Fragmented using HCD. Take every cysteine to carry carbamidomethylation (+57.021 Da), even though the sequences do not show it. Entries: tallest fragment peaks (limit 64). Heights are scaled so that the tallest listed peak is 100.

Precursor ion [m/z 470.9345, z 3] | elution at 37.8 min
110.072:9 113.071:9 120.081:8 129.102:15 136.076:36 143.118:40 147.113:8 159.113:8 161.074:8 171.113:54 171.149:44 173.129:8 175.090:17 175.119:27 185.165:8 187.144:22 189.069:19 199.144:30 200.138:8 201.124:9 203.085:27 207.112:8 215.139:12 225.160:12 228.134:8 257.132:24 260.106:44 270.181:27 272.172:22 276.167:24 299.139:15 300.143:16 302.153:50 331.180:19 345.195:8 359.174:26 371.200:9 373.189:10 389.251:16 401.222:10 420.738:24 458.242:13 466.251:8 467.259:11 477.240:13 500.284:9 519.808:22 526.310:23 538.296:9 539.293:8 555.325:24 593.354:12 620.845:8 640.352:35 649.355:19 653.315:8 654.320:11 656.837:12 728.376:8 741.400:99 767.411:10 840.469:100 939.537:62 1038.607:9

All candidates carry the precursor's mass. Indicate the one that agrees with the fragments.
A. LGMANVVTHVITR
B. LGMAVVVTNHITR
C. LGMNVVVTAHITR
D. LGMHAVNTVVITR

B

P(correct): 0.99
Annotated peaks: y7 = 840.469 | y6 = 741.400 | y8 = 939.537 | b2 = 171.113 | b3 = 302.153 | internal GMA = 260.106 | internal VV-CO = 171.149 | a2 = 143.118 | y5 = 640.352 | internal VV = 199.144 | y1 = 175.119 | internal MA = 203.085 | internal AVV = 270.181 | internal GMAV = 359.174 | y10²⁺ = 555.325 | y2 = 276.167 | y7²⁺ = 420.738 | y4 = 526.310 | y9²⁺ = 519.808 | internal IT-CO = 187.144 | y12²⁺ = 649.355 | internal GM = 189.069 | internal MA-CO = 175.090 | y3 = 389.251 | internal IT = 215.139 | b4 = 373.189 | internal MAVV = 401.222 | y9 = 1038.607 | y6²⁺ = 371.200 | imm H = 110.072 | internal VT = 201.124 | y11²⁺ = 620.845 | internal VT-CO = 173.129 | a4 = 345.195 | internal GM-CO = 161.074